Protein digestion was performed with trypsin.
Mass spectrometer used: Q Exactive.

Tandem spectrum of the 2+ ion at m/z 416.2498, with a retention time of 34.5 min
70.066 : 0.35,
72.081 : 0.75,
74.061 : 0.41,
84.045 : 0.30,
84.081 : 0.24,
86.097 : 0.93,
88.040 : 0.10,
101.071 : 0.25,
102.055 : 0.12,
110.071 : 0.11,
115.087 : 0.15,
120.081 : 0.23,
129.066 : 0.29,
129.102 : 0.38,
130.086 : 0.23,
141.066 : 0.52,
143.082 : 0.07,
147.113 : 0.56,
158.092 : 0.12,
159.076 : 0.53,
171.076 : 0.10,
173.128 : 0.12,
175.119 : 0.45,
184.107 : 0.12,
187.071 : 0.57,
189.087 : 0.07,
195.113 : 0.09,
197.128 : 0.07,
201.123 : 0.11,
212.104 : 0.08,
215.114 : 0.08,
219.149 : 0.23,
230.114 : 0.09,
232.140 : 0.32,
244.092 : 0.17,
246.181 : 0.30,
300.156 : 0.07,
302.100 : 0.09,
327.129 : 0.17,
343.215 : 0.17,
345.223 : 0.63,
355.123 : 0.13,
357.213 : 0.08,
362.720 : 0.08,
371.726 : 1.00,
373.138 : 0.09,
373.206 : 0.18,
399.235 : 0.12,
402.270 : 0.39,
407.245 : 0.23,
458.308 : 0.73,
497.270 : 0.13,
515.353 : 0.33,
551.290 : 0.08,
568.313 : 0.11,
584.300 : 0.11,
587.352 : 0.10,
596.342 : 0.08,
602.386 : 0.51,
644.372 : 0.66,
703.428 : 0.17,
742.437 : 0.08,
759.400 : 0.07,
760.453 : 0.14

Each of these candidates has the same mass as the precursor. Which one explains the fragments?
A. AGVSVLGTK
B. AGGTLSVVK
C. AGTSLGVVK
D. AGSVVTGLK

Best fit: C
b and y ions matched: 4 for A, 5 for B, 9 for C and 4 for D.

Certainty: 99%
Fragment assignments: immonium V (72.081), immonium T (74.061), immonium K-NH3 (84.081), immonium L/I (86.097), a2 (101.071), b2 (129.066), y1-H2O (129.102), y1-NH3 (130.086), int. GT-H2O (141.066), y1 (147.113), int. GT (159.076), int. TS-H2O (171.076), int. SL-CO (173.128), int. TS (189.087), int. SL (201.123), b3-H2O (212.104), b3 (230.114), y2 (246.181), y7-H2O^2+ (343.215), int. SLGV (357.213), y8-H2O^2+ (371.726), y4 (402.270), parent-H2O^2+ (407.245), y5 (515.353), b7-H2O (568.313), y6 (602.386), y7 (703.428), y8-H2O (742.437), y8 (760.453)